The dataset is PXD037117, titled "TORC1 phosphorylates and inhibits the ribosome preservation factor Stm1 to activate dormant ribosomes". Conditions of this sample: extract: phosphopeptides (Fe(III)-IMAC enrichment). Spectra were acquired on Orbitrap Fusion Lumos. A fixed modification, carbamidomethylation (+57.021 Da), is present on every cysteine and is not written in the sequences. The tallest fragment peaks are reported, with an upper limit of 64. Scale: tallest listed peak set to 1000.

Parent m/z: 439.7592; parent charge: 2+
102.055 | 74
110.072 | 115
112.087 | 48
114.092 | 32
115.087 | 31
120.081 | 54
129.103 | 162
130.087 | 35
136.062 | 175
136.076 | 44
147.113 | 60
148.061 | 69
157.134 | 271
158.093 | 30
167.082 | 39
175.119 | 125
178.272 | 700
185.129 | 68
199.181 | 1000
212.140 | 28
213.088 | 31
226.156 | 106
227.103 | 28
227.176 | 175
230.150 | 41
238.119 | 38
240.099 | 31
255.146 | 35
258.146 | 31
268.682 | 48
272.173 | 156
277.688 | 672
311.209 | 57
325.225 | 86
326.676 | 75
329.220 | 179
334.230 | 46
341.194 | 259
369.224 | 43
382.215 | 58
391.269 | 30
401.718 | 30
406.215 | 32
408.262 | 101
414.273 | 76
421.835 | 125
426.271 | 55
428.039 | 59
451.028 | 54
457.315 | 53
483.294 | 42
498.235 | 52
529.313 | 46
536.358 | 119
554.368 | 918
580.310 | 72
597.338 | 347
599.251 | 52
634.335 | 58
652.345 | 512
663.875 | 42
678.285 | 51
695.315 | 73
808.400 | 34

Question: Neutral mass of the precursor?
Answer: (m/z − 1.00728) × 2 = 877.504 Da.

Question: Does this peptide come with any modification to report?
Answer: Yes: phosphorylation on T6.

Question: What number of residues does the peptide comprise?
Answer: The peptide is 7 residues long.

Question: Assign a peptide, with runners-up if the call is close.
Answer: LIPKVT(ph)K (confidence 0.99)

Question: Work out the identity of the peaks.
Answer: 147.113 y1; 652.345 y5; 326.676 y5++; 227.176 b2; 129.103 y1-H2O; 130.087 y1-NH3; 230.150 y2-H3PO4; 329.220 y3-H3PO4; 457.315 y4-H3PO4; 554.368 y5-H3PO4; 634.335 y5-H2O; 277.688 y5-H3PO4++; 334.230 y6-H3PO4++; 199.181 a2; 226.156 internal PK; 325.225 internal PKV

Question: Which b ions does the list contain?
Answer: b2.

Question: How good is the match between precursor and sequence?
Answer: Expected m/z 439.7592; deviation 0.0 ppm.